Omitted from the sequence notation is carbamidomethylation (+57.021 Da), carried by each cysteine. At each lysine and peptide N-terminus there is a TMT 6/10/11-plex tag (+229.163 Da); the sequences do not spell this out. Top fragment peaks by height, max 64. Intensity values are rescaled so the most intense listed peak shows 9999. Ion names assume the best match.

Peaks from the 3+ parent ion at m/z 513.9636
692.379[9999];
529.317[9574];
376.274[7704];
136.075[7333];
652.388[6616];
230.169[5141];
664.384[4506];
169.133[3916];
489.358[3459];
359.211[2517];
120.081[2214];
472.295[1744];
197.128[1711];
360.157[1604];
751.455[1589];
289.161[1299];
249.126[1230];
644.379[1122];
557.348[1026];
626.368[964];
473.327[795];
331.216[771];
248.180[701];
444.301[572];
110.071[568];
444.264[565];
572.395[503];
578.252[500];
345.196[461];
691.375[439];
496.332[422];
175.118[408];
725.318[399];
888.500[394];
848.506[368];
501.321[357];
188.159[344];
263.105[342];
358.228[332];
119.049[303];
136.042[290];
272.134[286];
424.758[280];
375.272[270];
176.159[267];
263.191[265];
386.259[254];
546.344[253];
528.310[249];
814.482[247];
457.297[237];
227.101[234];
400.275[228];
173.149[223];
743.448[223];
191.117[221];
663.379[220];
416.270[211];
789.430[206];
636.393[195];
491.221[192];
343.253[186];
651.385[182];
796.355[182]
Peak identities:
- Imm-Y, 136.075
- int PV-CO, 169.133
- int PV, 197.128
- whole tag, 230.169
- int VM[Dioxidation], 263.105
- a1, 331.216
- b1, 359.211
- int PVM[Dioxidation], 360.157
- y1, 376.274
- y5^2, 424.758
- a2, 444.301
- b2, 472.295
- y2, 489.358
- a3, 501.321
- b3, 529.317
- y3, 652.388
- a4, 664.384
- b4, 692.379
- y4, 751.455
- b5, 789.430
- y5, 848.506
- b6, 888.500
Top candidate: EIGYPVM[Dioxidation]IK
Posterior probability: 0.90
Mass error: -6.1 ppm | Share of listed intensity explained: 78% | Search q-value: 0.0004 | From protein: Propionyl-CoA carboxylase alpha chain, mitochondrial (Pcca, Q91ZA3) | Position in protein: 207-215 | Organism: Mus musculus

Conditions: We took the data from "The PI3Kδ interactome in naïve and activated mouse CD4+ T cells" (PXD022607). The analysed material came from Mus musculus. Recorded for this sample: material: CD4+ T cell blasts; extract: streptavidin affinity purification; mixed: p110δ-AviTag vs control pull-down, unstimulated vs TCR-stimulated. Enzyme: trypsin. Fragment spectra were generated by HCD and measured on Q Exactive Plus.